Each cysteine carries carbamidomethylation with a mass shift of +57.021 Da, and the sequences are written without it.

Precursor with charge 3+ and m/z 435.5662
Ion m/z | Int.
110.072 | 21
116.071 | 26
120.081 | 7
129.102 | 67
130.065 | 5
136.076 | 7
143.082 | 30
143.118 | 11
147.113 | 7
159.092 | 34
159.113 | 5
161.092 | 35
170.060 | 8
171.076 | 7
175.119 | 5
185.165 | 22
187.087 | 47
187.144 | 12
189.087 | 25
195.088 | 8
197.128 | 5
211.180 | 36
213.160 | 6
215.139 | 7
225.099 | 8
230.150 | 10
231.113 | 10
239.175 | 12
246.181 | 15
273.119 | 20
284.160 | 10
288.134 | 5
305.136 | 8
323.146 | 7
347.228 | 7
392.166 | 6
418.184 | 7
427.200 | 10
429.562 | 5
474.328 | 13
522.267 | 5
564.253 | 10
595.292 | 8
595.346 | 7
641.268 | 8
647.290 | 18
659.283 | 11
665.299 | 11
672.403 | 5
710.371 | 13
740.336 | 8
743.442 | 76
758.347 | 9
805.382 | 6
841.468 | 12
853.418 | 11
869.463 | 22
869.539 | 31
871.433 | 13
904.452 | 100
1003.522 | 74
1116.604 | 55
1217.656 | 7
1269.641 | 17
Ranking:
  STLVGHDTFTKV (99%)
Modifications: none
Molecular formula: C58H93N15O19
Monoisotopic mass: 1303.6772 Da
Precursor error: -0.3 ppm
Bond coverage: 8 of 11
Species: Streptomyces avidinii
Precursor neutral mass: 1303.677 Da
What each peak is: 110.072 -> imm. H, 120.081 -> imm. F, 161.092 -> a2, 171.076 -> b2-H2O, 189.087 -> b2, 246.181 -> y2, 284.160 -> b3-H2O, 347.228 -> y3, 429.562 -> precursor-H2O(3+), 595.346 -> y5, 710.371 -> y6, 904.452 -> y8, 1003.522 -> y9, 1116.604 -> y10, 1217.656 -> y11

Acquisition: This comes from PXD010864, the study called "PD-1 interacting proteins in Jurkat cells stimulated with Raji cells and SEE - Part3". The specimen is from Homo sapiens. Sample details: strain: Jurkat T cells with Raji B cells; material: cell lysate; extract: Strep-Tactin affinity purification of PD-1 complexes. The proteins underwent trypsin digestion. Data acquired on Orbitrap Fusion Lumos. Multiply charged fragments may be listed at their singly charged m/z, since the data were charge-deconvoluted.